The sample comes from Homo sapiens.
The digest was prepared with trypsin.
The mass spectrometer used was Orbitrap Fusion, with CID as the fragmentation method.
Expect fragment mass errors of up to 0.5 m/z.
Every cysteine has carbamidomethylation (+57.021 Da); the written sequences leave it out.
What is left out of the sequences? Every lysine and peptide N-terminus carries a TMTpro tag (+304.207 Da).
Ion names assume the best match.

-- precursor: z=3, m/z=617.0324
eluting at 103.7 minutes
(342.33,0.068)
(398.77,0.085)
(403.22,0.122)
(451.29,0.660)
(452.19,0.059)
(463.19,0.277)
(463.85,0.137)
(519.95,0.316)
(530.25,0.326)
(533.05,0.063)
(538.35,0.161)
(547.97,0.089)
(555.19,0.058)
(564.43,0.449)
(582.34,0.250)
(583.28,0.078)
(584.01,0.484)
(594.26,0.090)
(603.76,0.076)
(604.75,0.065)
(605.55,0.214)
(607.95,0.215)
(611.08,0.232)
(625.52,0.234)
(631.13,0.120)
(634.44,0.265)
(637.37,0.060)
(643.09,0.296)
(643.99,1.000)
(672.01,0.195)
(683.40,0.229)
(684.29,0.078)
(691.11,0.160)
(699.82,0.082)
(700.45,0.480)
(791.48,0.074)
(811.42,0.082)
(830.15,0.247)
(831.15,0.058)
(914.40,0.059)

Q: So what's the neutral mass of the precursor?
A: M = (m/z − 1.00728) × 3 = 1848.075 Da.

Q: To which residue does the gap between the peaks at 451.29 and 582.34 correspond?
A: The observed gap, 131.05, agrees with the residue mass of methionine (M), 131.04.

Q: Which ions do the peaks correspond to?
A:
451.29 y1
582.34 y2
811.42 y4
555.19 b2
398.77 b4++
519.95 b6++
634.44 b8++
699.82 b9++
564.43 y2-H2O
625.52 b8-H2O++
691.11 b9-H2O++
463.19 b5++ or y5++
584.01 y7++ or b7++
683.40 y3 or b3
611.08 p-H2O+++
452.19 y1 13C
583.28 y2 13C

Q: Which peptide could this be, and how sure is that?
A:
* IHQLELQTMK [99%]

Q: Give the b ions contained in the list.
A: b2, b4, b6, b8 and b9.

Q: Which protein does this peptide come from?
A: A-kinase anchor protein 9 (AKAP9, Q99996), residues 1164 to 1173.

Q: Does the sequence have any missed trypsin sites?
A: No, none.